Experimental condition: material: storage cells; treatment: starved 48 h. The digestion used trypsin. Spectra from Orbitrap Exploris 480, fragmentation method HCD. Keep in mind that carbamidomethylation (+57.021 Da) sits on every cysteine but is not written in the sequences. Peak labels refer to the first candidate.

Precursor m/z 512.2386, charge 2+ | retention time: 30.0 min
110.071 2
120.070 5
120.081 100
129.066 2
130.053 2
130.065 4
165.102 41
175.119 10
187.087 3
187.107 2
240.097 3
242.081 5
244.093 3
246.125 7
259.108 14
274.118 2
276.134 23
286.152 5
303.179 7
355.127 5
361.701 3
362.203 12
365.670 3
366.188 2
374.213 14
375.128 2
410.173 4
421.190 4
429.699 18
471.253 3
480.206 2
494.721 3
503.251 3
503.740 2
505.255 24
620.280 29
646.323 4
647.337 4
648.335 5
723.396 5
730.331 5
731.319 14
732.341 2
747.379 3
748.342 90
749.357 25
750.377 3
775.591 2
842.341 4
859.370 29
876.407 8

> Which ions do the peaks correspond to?
  175.119 y1
  303.179 y2
  374.213 y3
  505.255 y4
  620.280 y5
  748.342 y6
  876.407 y7
  276.134 b2
  286.152 y2-NH3
  730.331 y6-H2O
  731.319 y6-NH3
  365.670 y6-H2O++
  859.370 y7-NH3
  429.699 y7-H2O++
  259.108 b2-NH3
  244.093 QD internal
  120.081 F immonium

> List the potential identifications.
#1 FQQDMAQR (confident)

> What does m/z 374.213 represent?
m/z 374.213 is labelled y3, which refers to the last 3 residues (AQR), charge 1+.

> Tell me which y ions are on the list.
y1, y2, y3, y4, y5, y6 and y7.

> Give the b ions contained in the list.
b2.

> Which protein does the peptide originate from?
Uncharacterized protein (RvY_01002-1, A0A1D1UES0, Ramazzottius varieornatus), residues 645 to 652.